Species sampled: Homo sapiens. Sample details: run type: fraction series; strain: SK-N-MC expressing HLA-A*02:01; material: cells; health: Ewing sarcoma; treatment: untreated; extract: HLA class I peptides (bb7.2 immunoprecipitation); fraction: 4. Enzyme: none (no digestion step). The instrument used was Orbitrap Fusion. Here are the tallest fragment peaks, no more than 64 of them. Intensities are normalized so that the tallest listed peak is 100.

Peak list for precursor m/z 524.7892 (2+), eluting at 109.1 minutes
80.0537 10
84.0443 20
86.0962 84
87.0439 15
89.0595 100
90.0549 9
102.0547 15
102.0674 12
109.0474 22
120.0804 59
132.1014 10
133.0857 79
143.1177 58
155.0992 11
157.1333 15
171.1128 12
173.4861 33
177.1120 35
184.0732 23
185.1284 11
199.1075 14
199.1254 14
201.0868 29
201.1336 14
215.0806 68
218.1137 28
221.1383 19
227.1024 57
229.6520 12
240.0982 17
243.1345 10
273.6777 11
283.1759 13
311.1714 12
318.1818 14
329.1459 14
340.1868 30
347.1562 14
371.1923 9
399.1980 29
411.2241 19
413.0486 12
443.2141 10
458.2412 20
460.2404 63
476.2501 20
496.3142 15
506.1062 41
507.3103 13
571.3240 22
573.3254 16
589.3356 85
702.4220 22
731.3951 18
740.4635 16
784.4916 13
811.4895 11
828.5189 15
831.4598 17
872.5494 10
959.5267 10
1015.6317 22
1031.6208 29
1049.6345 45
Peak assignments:
- 84.0443: immonium E-18
- 86.0962: immonium L/I
- 90.0549: y1
- 102.0547: immonium E
- 120.0804: immonium F
- 143.1177: a2
- 171.1128: b2
- 201.0868: y2-17
- 218.1137: y2
- 318.1818: b3
- 329.1459: y3-18
- 347.1562: y3
- 371.1923: int LEQ
- 443.2141: y4-17
- 458.2412: b5-18
- 460.2404: y4
- 476.2501: b5
- 571.3240: b6-18
- 573.3254: y5
- 589.3356: b6
- 702.4220: b7
- 731.3951: y7
- 831.4598: b8
- 959.5267: b9
Proposed sequence: GLFSAILEQA, probability 99%
Modified residues: none; Formula: C48H77N11O15; Calculated mass: 1047.5601 Da; Share of listed intensity explained: 41%; Bonds covered: 7 of 9; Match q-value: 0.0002; Species: Homo sapiens; Order not shown by the fragments: G1-L2, S4-A5